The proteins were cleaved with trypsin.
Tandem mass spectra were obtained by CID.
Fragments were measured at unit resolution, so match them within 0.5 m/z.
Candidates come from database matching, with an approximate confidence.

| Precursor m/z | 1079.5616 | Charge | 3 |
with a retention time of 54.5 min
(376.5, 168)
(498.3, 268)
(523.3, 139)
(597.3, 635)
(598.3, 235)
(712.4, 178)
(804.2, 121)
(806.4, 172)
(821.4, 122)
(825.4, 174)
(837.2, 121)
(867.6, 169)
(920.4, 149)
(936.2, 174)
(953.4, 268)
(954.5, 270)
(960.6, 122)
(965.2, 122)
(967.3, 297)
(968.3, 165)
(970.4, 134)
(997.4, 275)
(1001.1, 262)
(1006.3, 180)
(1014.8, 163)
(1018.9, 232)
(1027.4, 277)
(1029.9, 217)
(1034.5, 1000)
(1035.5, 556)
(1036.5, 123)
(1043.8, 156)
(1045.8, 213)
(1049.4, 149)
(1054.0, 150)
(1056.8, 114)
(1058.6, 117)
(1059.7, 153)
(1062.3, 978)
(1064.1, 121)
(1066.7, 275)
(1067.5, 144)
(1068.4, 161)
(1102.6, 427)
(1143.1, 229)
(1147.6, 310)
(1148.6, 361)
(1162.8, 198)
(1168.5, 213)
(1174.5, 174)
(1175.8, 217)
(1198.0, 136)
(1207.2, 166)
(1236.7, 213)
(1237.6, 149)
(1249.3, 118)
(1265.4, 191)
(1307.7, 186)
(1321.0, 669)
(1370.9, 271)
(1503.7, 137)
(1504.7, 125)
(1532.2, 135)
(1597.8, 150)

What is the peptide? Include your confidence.
* [TMT6plex]-VSSSSELDLPSGDHC[Carbamidomethyl]EAGLLQLDVPLLR (99%)

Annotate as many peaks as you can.
y4 at 498.3; y5 at 597.3; y6 at 712.4; y7 at 825.4; y9 at 1066.7; y11 at 1236.7; y12 at 1307.7; y15²⁺ at 867.6; y18²⁺ at 997.4; y19²⁺ at 1045.8; y20²⁺ at 1102.6; y27³⁺ at 970.4; b6 at 806.4; b8 at 1034.5; b9 at 1147.6; b13 at 1503.7; b17²⁺ at 1001.1; b18²⁺ at 1029.9; b23²⁺ at 1321.0; b27²⁺ at 1532.2; y8 or y17²⁺ at 953.4; y5 M+1 at 598.3; b8 M+1 at 1035.5; y9 M+1 at 1067.5; y11 M+1 at 1237.6; b13 M+1 at 1504.7